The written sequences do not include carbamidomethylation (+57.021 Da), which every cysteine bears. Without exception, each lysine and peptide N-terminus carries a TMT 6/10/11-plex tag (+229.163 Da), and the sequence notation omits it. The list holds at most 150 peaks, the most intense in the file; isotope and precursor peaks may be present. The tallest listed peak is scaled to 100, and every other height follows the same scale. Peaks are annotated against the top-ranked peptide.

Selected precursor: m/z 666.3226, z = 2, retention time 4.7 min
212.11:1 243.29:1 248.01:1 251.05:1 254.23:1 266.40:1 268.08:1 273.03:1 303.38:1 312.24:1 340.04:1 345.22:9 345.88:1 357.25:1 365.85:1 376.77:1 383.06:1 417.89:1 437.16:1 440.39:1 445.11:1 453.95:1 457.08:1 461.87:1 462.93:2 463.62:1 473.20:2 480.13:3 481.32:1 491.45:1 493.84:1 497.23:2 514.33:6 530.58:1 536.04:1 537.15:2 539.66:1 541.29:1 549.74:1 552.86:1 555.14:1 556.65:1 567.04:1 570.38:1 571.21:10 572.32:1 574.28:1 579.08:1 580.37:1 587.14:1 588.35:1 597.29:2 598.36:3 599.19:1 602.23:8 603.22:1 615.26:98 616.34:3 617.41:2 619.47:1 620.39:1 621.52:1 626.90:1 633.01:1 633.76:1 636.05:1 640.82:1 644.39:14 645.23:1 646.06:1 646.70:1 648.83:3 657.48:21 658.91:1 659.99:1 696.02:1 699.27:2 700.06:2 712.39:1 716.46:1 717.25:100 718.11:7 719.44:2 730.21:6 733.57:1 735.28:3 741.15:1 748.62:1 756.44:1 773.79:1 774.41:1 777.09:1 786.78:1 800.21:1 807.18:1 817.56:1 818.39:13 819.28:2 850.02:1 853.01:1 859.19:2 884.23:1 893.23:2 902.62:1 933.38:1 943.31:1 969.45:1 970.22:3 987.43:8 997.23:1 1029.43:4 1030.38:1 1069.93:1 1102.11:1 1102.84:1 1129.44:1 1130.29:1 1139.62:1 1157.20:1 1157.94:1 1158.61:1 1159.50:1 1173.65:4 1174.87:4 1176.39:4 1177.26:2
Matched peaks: 514.33 y4, 615.26 y5 +T, 730.21 y6 +D, 987.43 y8 +QE, 345.22 b1 +D, 602.23 b3 +QE, 717.25 b4 +D, 818.39 b5 +T, 1029.43 b7 +PN, 497.23 y4-17, 598.36 y5-17, 699.27 b4-18, 657.48 precursor-18(2+), 599.19 y5-17 iso1, 603.22 b3 iso1, 616.34 y5 iso1, 718.11 b4 iso1, 819.28 b5 iso1, 1030.38 b7 iso1
Call: DQEDTPNQR
ID confidence: 0.99
Modifications: only the fixed ones; Formula: C50[13C]4H87N16[15N]O22; Intensity explained: 70%; Backbone bonds with an ion: 5 of 8; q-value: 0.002; Protein match: Terminal uridylyltransferase 7 (Tut7, Q5BLK4); Species: Mus musculus; Residues whose order the peaks leave open: Q2-E3, P6-N7, Q8-R9

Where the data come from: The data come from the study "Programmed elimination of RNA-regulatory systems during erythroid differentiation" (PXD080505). The study covers Homo sapiens and Mus musculus. Proteins were digested with trypsin. The fragmentation method was CID. Fragments were measured at unit resolution, so match them within 0.5 m/z.